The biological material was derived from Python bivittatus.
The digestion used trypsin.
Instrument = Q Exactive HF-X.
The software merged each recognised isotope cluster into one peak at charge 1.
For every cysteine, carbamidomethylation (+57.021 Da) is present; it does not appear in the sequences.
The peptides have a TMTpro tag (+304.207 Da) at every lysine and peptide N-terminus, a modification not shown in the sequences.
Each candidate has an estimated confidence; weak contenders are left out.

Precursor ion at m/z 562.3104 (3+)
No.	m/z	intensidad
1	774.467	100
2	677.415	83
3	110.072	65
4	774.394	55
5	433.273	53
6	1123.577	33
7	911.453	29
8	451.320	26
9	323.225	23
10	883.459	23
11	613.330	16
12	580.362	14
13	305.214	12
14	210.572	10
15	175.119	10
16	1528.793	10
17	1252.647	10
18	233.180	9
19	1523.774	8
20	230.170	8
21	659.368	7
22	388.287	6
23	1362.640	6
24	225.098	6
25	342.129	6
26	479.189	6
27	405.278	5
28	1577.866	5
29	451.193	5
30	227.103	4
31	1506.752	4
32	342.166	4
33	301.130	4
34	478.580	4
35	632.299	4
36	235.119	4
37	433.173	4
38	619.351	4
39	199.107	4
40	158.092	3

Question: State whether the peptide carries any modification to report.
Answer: No modification to report.

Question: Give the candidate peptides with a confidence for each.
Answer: QPEDHPPEK (0.99)

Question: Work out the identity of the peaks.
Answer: 451.320 y1, 580.362 y2, 677.415 y3, 774.467 y4, 1252.647 y8, 433.273 b1, 659.368 b3, 774.394 b4, 911.453 b5, 405.278 a1, 883.459 a5, 199.107 int. PE-CO, 227.103 int. PE, 235.119 int. HP, 342.129 int. PED, 479.189 int. PEDH, 110.072 imm(H), 305.214 tag ion

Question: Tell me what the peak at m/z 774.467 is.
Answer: Peak m/z 774.467 -> y4: the last 4 residues (PPEK), charge 1+.

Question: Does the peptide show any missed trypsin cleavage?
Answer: Missed sites: 0.